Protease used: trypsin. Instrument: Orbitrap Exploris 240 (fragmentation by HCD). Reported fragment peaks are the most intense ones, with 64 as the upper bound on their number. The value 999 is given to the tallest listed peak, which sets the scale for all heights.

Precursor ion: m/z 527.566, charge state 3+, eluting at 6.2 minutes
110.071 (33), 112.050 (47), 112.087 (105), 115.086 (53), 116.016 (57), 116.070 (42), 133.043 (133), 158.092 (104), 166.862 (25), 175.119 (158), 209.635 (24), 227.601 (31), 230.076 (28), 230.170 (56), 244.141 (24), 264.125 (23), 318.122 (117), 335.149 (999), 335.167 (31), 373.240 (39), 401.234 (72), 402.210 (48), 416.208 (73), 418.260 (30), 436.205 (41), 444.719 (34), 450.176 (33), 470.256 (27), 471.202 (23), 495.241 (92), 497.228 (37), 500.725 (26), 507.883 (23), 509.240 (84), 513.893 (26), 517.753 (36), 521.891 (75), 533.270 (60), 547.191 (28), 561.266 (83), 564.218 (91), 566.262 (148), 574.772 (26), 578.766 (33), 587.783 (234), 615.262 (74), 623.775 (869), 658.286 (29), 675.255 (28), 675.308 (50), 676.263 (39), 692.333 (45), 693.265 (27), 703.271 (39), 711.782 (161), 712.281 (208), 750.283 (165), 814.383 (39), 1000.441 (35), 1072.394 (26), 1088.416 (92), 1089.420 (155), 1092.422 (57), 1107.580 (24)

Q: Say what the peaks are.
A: y1+ +R at 175.119, y2+ +C(+57.02) at 335.149, y3+ +D at 450.176, y4+ +N at 564.218, y5+ +E at 693.265, y6+ +G at 750.283, b2+ +(+229.16)-GN at 401.234, b3+ +C(+57.02) at 561.266, b4+ +N at 675.308, b5++ +R at 416.208, b6++ +G at 444.719, b7++ +E at 509.240, b8++ +N at 566.262, b9++ +D at 623.775, y1-NH3+ at 158.092, y2-NH3+ at 318.122, y4-NH3+ at 547.191, y5-H2O+ at 675.255, b4-NH3+ at 658.286, b5-NH3+ at 814.383, b6-NH3++ at 436.205, b7-NH3+ at 1000.441, b7-NH3++ at 500.725, b9-NH3++ at 615.262, a2+ at 373.240, a3+ at 533.270, precursor-NH3+++ at 521.891, int ND at 230.076, Imm-R-NH3 at 112.087, Imm-C(cam) at 133.043, intact tag at 230.170

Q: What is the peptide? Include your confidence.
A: (+229.16)-GNC(+57.02)NRGENDC(+57.02)R 0.99

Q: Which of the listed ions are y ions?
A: y1, y2, y3, y4, y5 and y6.

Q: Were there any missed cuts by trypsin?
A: 1, after R5.